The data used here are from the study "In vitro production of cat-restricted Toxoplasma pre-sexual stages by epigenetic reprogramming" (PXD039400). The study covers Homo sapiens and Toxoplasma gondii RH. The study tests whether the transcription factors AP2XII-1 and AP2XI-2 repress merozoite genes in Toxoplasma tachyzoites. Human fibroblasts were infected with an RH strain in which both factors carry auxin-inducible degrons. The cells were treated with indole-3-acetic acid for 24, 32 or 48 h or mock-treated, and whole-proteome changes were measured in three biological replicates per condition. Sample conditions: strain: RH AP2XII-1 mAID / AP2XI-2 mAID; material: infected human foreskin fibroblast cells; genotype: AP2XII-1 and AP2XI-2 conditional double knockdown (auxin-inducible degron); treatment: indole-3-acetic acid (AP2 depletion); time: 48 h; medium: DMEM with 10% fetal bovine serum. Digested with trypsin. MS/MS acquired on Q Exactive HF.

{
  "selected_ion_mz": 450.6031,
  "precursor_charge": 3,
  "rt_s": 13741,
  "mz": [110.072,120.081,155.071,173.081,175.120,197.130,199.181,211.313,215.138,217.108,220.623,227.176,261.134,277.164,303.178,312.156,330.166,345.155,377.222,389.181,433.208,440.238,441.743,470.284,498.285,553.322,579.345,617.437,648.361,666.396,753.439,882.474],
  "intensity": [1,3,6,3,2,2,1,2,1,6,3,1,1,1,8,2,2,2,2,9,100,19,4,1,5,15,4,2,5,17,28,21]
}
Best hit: QLLLESLLHAGR, probability 99%
Mods: none | Formula: C60H104N18O17 | Explained intensity: 48% | Bond coverage: 8 of 11 | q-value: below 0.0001 | Taxon: Toxoplasma gondii | Order taken from the database: Q1-L3, A10-G11
Matched peaks: 175.12 (y1) | 303.18 (y3) | 440.24 (y4) | 220.62 (y4²⁺) | 553.32 (y5) | 277.16 (y5²⁺) | 666.40 (y6) | 753.44 (y7) | 377.22 (y7²⁺) | 882.47 (y8) | 441.74 (y8²⁺) | 498.29 (y9²⁺) | 579.35 (b5-H2O) | 199.18 (int(LL-CO)) | 227.18 (int(LL)) | 312.16 (int(LES-H2O)) | 330.17 (int(LES)) | 110.07 (H immonium)